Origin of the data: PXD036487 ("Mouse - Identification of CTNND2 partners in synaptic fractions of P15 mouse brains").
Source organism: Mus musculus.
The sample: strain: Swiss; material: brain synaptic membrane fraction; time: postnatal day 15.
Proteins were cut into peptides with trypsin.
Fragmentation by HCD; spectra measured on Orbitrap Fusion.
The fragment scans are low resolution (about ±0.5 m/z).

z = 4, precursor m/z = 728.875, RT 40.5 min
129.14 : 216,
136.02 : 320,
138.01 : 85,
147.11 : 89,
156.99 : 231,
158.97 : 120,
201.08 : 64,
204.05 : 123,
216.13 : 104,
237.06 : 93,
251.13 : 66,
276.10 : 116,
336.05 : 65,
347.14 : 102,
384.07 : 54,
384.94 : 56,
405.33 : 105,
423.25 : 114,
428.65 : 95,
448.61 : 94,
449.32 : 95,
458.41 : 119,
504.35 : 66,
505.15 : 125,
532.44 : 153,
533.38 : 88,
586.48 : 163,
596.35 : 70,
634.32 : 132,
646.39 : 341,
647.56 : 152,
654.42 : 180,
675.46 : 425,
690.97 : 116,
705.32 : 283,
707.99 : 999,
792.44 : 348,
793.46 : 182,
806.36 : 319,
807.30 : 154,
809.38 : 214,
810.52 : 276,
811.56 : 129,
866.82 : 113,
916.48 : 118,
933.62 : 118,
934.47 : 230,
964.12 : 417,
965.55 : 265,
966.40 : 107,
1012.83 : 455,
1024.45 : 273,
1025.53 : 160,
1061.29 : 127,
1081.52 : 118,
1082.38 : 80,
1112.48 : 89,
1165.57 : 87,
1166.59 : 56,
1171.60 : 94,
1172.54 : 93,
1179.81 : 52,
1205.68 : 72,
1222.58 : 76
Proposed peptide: LGEKPAPVPPPGEDALRSGGAAPSEPGSSGK (90%)
PTMs: none
Chemical formula: C125H202N36O44
Explained intensity: 38%
Cleavages seen: 10 of 30
Protein match: Synaptotagmin-7 (Syt7, A0A498WGM0)
Location: 140-170
Organism: Mus musculus
Measured neutral mass: 2911.471 Da
Order not shown by the fragments: L1-A6, P11-A21, P23-E25, P26-S29
Peak labels:
147.11  y1 +K
204.05  y2 +G
532.44  y6
423.25  y9^2+ +PSE
916.48  y10 +A
964.12  y21^2+
1012.83  y22^2+ +P
1061.29  y23^2+ +P
707.99  y23^3+
596.35  b6
347.14  b7^2+ +P
792.44  b8 +V
129.14  y1-H2O
1171.60  y14-NH3
675.46  y22^3+ or b7-H2O
793.46  b8 13C